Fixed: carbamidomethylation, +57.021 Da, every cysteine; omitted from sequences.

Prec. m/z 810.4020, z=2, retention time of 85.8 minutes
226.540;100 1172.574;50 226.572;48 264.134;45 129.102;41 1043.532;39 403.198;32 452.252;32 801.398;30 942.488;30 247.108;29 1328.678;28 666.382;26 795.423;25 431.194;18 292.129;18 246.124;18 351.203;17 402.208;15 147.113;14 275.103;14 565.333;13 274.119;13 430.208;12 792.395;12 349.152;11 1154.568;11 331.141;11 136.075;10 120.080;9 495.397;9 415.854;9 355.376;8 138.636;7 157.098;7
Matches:
- QYGVETFETLTGFK - 99%
Error: +1.0 ppm
Backbone bonds with an ion: 11 of 13
From protein: Phosphoglucomutase (SAMN02745226_01092, A0A1M7SMK2)
Location: 366-379
Organism: Fervidobacterium gondwanense
Observed mass: 1618.789 Da
Peak assignments: 120.08 = immonium F, 129.10 = y1-H2O, 136.08 = immonium Y, 147.11 = y1, 157.10 = int GV, 264.13 = a2, 274.12 = b2-H2O, 275.10 = b2-NH3, 292.13 = b2, 331.14 = b3-H2O, 349.15 = b3, 351.20 = y3, 430.21 = b4-H2O, 431.19 = b4-NH3, 452.25 = y4, 565.33 = y5, 666.38 = y6, 795.42 = y7, 801.40 = precursor-H2O++, 942.49 = y8, 1043.53 = y9, 1154.57 = y10-H2O, 1172.57 = y10, 1328.68 = y12

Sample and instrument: The sample comes from Fervidobacterium gondwanense DSM 13020. Protease used: trypsin. The peptides were measured on Orbitrap Exploris 480.